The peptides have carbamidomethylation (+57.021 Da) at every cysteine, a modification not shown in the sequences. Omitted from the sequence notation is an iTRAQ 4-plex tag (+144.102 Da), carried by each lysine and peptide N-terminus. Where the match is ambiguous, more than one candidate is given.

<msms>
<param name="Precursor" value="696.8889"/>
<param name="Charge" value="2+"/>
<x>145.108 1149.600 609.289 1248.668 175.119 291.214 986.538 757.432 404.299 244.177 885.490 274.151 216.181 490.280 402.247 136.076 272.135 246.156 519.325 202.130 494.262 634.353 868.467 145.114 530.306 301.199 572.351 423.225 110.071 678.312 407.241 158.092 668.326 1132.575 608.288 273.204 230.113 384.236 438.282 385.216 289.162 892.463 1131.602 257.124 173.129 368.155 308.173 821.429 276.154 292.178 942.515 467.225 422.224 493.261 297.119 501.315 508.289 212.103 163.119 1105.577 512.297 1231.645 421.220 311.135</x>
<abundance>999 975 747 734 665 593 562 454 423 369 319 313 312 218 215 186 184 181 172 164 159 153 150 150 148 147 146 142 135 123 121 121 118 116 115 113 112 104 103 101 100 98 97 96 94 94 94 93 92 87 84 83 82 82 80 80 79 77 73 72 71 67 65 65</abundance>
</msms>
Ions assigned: y1 175.119 | y2 289.162 | y3 402.247 | y4 501.315 | y5 572.351 | y7 757.432 | y8 885.490 | y9 986.538 | y10 1149.600 | b1 244.177 | b2 407.241 | b3 508.289 | b6 821.429 | b7 892.463 | y1-NH3 158.092 | y2-NH3 272.135 | y3-H2O 384.236 | y3-NH3 385.216 | y8-NH3 868.467 | y10-NH3 1132.575 | b3-H2O 490.280 | a1 216.181 | internal TQ-H2O 212.103 | internal TQ 230.113 | internal GQA 257.124 | imm. Y 136.076 | cleaved tag 145.108
Peptide matches: {"VYTQGQAVLNR": 0.99}
Molecular formula: C58[13C]3H101N18[15N]O18 | Error: -0.8 ppm | Backbone bonds with an ion: 9 of 10 | Source protein: Aminopeptidase B (Rnpep, Q8VCT3) | Residues: 166-176 | Species: Mus musculus | Precursor neutral mass: 1391.763 Da | Peptide ends: one end was not made by the enzyme

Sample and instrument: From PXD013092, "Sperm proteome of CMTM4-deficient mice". The sample analysed here came from Mus musculus. Sample conditions: material: sperm; itraq mix: Cmtm4 knockout and wild type. The enzyme used for digestion was trypsin. Analysis was carried out on Q Exactive.